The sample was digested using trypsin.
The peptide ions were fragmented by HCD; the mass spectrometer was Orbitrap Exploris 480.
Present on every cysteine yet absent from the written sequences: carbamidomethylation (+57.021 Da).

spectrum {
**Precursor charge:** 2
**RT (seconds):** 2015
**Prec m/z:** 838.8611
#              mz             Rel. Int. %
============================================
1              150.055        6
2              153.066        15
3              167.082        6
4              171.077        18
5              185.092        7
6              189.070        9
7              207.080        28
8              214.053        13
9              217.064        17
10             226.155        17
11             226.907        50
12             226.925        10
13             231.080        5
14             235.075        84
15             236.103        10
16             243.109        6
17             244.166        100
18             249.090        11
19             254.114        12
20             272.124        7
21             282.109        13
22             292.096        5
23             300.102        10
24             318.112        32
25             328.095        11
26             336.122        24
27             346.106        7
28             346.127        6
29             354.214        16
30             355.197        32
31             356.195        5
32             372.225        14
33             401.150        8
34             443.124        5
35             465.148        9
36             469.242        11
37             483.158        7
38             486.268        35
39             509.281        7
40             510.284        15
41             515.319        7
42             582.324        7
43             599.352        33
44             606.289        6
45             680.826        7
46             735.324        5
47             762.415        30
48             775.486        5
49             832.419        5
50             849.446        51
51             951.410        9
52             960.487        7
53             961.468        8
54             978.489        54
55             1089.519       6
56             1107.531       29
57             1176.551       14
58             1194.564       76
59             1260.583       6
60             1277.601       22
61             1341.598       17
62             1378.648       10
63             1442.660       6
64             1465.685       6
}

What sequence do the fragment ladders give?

The neutral mass is 1675.708 Da for the 2+ precursor at m/z 838.8611.

y-ion ladder, read starting at the C-terminus, from H2O plus a proton (19.018):
y2 244.166: +225.148 = a gap that fits K + P (order open)
y3 372.225: +128.059 = Q
y4 486.268: +114.043 = N
y5 599.352: +113.084 = L/I
y6 762.415: +163.063 = Y
y7 849.446: +87.031 = S
y8 978.489: +129.043 = E
y9 1107.531: +129.042 = E
y10 1194.564: +87.033 = S
y11 1341.598: +147.034 = M(+15.99)
y12 1442.660: +101.062 = T
How far from the last y ion to MH+? 234.05 = a gap that fits M(+15.99) + S (order open)

b series read N-terminus first; origin at a proton (1.007):
b2 235.075: +234.068 = a gap that fits M(+15.99) + S (order open)
b3 336.122: +101.047 = T
b4 483.158: +147.036 = M(+15.99)

Putting the steps together: (234.068 Da)TM(ox)SEESYLNQ(225.148 Da). This is not a full sequence. Any L could be I.

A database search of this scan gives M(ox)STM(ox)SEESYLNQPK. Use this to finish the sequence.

234.068: M(ox)S, 234.067 by calculation
225.148: PK, 225.148 by calculation
Total: 1675.707 Da calculated, 1675.708 Da from the precursor.

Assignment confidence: confident
Peak identities: y2 244.17; b2 235.08; y10 1194.56; y8 978.49; y7 849.45; y4 486.27; y5 599.35; b3-18 318.11; y3-17 355.20; y6 762.42; y9 1107.53; a2 207.08; b3 336.12; y11-64 1277.60; b2-64 171.08; b2-18 217.06; y11 1341.60; y2-18 226.16; y3-18 354.21; y10-18 1176.55; y3 372.23; y4-17 469.24; int TM(ox) 249.09; y12-64 1378.65; b4-18 465.15; y8-17 961.47; b3-64 272.12; y8-18 960.49; y5-17 582.32; b4 483.16; y12 1442.66; y13-64 1465.69; y9-18 1089.52; int SEE 346.13; int NQ 243.11; int LNQ 356.20; y7-17 832.42; int TM(ox)-18 231.08